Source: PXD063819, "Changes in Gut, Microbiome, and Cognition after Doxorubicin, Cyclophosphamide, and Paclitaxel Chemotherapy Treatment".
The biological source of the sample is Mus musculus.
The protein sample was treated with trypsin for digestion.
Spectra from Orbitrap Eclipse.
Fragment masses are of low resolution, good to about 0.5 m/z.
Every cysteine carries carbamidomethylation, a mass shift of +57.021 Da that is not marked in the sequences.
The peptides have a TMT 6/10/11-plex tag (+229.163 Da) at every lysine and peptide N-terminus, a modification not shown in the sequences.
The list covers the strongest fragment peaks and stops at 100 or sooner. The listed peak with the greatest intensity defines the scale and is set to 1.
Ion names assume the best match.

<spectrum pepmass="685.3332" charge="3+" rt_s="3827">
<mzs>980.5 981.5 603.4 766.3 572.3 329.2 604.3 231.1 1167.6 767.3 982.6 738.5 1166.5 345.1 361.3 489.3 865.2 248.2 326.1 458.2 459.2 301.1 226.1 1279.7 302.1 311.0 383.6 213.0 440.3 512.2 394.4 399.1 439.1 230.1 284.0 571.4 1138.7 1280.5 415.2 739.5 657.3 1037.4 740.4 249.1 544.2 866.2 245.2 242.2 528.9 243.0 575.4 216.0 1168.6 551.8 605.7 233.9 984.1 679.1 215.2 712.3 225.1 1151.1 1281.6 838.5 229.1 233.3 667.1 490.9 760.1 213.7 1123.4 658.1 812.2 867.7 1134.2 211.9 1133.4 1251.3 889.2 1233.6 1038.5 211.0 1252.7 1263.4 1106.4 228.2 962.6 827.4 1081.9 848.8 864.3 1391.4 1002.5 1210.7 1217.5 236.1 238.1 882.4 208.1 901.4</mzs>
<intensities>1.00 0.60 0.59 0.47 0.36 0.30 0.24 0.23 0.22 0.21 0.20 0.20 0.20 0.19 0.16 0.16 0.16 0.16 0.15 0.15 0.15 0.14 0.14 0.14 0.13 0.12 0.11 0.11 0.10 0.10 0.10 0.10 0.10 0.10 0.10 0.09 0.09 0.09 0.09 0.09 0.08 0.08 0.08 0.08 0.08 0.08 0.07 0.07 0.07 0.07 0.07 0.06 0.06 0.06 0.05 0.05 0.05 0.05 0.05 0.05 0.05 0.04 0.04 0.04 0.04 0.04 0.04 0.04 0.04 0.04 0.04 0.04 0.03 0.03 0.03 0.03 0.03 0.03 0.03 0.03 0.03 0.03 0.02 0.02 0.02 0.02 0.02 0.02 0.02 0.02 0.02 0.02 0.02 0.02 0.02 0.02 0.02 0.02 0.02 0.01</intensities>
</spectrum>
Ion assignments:
ion	m/z
y2-H2O	230.1
y2-NH3	231.1
y2	248.2
y3-H2O	301.1
b1	329.2
y4-NH3	415.2
b2	489.3
b3	603.4
b3 isotope	604.3
b4	766.3
b4 isotope	767.3
b6	980.5
b6 isotope	981.5
b7	1166.5
b8	1279.7
Proposed peptide: VCNYVDWIQNTIADN
Estimated probability: 99%
Modified residues: only the fixed ones
Elemental formula: C87[13C]4H137N22[15N]O29S
Calculated monoisotopic mass: 2052.9778 Da
Precursor error: -0.0 ppm
Intensity explained: 44%
Backbone bonds with an ion: 8 of 14
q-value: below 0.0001
Protein match: Anionic trypsin-2 (Prss2, P07146)
Position in protein: 232-246
Protein's organism: Mus musculus